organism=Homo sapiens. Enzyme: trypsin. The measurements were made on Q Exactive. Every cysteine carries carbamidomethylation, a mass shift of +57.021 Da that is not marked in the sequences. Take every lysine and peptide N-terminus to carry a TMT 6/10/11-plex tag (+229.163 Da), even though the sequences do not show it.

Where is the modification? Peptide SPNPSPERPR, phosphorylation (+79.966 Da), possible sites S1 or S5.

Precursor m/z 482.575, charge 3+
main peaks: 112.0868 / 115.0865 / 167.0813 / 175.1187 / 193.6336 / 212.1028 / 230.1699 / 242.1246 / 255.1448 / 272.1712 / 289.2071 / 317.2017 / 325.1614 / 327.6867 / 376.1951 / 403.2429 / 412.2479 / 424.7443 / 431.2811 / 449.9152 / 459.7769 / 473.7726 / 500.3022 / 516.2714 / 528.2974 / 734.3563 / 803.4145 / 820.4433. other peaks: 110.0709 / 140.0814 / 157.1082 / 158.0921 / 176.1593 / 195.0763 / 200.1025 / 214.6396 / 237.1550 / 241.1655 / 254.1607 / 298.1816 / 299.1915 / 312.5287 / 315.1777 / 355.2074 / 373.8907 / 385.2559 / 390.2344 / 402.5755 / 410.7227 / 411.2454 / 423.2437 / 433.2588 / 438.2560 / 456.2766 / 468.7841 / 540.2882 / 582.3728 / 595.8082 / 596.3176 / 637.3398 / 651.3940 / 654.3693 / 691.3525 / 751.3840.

Result: site S5, SPNPS[+79.9663]PERPR. S5 fits b1+ at 317.2017 and b3+ at 528.2974; the alternative, S1, fails to.

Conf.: almost certain, 99%
Annotation: y1+ at 175.1187, y2+ at 272.1712, y3++ at 214.6396, y5+ at 654.3693, y5++ at 327.6867, b1+ at 317.2017, b3+ at 528.2974, y1-H2O+ at 157.1082, y1-NH3+ at 158.0921, y2-H2O+ at 254.1607, y2-NH3+ at 255.1448, y3-NH3+ at 411.2454, y4-NH3+ at 540.2882, y5-NH3+ at 637.3398, y7-H3PO4+ at 820.4433, y7-H3PO4++ at 410.7227, y9-H3PO4++ at 516.2714, a1+ at 289.2071, a3+ at 500.3022, precursor-H3PO4+++ at 449.9152, internal PN at 212.1028, imm R-NH3 at 112.0868, tag ion at 230.1699